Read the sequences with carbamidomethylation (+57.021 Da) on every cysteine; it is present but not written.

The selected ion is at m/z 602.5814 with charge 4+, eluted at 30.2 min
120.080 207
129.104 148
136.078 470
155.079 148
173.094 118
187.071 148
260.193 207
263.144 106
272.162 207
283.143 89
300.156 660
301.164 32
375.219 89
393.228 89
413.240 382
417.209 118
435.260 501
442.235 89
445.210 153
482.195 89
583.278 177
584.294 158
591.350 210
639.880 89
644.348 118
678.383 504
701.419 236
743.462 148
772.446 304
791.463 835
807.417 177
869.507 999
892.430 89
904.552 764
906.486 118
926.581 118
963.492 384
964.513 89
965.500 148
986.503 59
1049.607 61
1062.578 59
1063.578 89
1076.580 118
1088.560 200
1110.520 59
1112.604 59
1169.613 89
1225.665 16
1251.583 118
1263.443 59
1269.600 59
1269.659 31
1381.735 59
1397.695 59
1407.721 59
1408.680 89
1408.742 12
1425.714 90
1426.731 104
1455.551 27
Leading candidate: EAYVYQRPVYVGLPANLVDLK
Probability: 90%
Modifications: none
Formula: C113H175N27O31
Theoretical neutral mass: 2406.2947 Da
Share of listed intensity explained: 32%
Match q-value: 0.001
Neutral mass: 2406.296 Da
What each peak is: imm. Y = 136.078, a2 = 173.094, y2 = 260.193, y3 = 375.219, y8²⁺ = 435.260, b4-H2O = 445.210, y6 = 701.419, y7 = 772.446, y8 = 869.507, b7-H2O = 892.430, b9-H2O = 1088.560, b12-H2O = 1407.721, b12-NH3 = 1408.680, b12 = 1425.714

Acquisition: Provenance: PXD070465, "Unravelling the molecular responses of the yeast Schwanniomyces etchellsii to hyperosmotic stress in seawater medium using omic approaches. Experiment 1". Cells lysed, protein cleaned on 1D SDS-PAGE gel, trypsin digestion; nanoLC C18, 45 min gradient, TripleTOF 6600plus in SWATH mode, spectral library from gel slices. Experimental condition: organism: Schwanniomyces etchellsii; strain: CECT 11406; material: yeast cells. Digested with trypsin. Analysis was carried out on TripleTOF 6600+.